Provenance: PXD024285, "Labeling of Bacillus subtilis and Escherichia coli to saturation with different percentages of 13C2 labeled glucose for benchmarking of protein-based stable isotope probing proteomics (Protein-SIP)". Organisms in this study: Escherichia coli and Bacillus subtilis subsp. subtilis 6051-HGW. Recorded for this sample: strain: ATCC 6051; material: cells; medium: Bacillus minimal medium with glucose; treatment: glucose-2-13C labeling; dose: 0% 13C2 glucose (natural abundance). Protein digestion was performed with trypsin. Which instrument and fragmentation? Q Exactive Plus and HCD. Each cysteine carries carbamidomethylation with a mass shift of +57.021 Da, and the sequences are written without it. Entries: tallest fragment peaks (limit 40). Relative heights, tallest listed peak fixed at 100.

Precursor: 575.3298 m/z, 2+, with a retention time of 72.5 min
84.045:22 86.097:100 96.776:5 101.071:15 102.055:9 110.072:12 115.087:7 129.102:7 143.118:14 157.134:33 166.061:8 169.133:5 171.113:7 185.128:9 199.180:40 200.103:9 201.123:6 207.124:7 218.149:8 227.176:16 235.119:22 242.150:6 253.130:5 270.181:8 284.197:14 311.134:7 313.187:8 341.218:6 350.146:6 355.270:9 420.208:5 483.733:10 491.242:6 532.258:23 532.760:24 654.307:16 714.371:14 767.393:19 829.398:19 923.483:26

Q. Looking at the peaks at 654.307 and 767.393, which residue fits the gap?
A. The step is 113.086; leucine or isoleucine (L/I) has residue mass 113.084 and matches it.

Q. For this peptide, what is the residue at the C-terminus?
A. Residue: lysine (K).

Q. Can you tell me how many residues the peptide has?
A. It contains 11 residues.

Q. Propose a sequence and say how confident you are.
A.
#1 LLGVIYASDAK | confident

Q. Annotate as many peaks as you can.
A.
| m/z | ion |
|---|---|
| 86.10 | L/I immonium |
| 199.18 | a2 |
| 923.48 | y9 |
| 767.39 | y7 |
| 654.31 | y6 |
| 227.18 | b2 |
| 284.20 | b3 |
| 143.12 | internal LG-28 |
| 270.18 | internal LGV |
| 218.15 | y2 |
| 171.11 | internal LG |
| 129.10 | y1-18 |
| 491.24 | y5 |
| 201.12 | y2-17 |
| 420.21 | y4 |

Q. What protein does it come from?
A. Glycine betaine transport ATP-binding protein OpuAA (opuAA, P46920, Bacillus subtilis), residues 321 to 331.

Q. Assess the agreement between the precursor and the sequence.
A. Since the calculated m/z is 575.3293, the error works out to +0.8 ppm.